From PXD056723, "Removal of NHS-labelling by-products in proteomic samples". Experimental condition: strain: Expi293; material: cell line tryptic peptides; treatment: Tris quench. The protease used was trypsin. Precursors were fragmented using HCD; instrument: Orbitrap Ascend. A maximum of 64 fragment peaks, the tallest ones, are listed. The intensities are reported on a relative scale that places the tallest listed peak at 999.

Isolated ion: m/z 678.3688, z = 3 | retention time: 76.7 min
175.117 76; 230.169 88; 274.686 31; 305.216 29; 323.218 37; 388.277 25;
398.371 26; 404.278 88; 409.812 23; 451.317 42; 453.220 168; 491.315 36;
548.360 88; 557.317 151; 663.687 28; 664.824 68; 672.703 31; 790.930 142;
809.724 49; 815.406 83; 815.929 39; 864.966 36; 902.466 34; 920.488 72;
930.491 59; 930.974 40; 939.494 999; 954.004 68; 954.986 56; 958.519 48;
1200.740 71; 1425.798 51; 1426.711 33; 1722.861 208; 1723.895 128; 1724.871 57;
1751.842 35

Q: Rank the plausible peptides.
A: [TMTpro]-VSWQDLK[TMTpro]DFMR
Probability: 0.98

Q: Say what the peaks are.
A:
mz,ion
453.220,y3+
557.317,y6++
790.930,b8++
404.278,b1+
815.406,y10++
175.117,y1+
920.488,b5+
491.315,b2+
902.466,b5-H2O+
672.703,precursor-NH3+++

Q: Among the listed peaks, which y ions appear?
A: y1, y3, y6 and y10.

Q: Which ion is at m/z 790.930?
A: Ion b8++ is the peak at m/z 790.930: the first 8 residues (VSWQDLKD), charge 2+.

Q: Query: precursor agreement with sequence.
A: From the calculated m/z, 678.3760, an error of -10.6 ppm follows.

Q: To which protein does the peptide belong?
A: Serine/arginine-rich splicing factor 5 (SRSF5, Q13243, Homo sapiens), residues 119 to 129; it is shared, with other genes numbering 1.